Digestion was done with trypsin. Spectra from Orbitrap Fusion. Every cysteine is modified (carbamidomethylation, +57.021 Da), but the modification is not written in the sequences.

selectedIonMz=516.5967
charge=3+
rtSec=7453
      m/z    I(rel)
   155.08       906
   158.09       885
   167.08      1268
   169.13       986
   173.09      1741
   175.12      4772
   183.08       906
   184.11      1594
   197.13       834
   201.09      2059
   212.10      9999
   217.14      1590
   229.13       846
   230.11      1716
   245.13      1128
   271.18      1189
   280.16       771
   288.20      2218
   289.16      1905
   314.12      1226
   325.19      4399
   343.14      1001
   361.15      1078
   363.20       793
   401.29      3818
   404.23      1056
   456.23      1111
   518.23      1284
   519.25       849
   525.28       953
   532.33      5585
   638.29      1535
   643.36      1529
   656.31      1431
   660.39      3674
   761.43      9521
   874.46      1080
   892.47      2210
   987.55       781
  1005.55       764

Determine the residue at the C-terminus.
R = arginine.

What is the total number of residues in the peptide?
13 residues in total.

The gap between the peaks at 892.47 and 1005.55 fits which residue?
It works out to 113.08, which fits leucine or isoleucine (L/I) (residue mass 113.08).

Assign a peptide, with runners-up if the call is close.
EAMPNLMTQMLLR
How sure: 0.99

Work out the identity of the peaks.
212.10 -> int PN, 761.43 -> y6, 532.33 -> y4, 175.12 -> y1, 325.19 -> int PNL, 401.29 -> y3, 660.39 -> y5, 288.20 -> y2, 892.47 -> y7, 201.09 -> b2, 173.09 -> a2, 230.11 -> int TQ, 184.11 -> int PN-CO, 217.14 -> int LM-CO, 638.29 -> b6-H2O, 643.36 -> y5-NH3, 656.31 -> b6, 314.12 -> b3-H2O, 271.18 -> y2-NH3, 245.13 -> int LM, 456.23 -> int MPNL, 874.46 -> y7-H2O, 361.15 -> int MTQ, 343.14 -> int MPN, 183.08 -> b2-H2O, 158.09 -> y1-NH3, 987.55 -> y8-H2O, 1005.55 -> y8

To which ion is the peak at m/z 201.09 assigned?
The peak at m/z 201.09 is the ion b2, which here means the first 2 residues (EA), charge 1+.

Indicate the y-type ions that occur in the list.
y1, y2, y3, y4, y5, y6, y7 and y8.

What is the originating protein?
Pyruvate carboxylase (pyc, Q5LU87, Ruegeria pomeroyi), residues 602 to 614.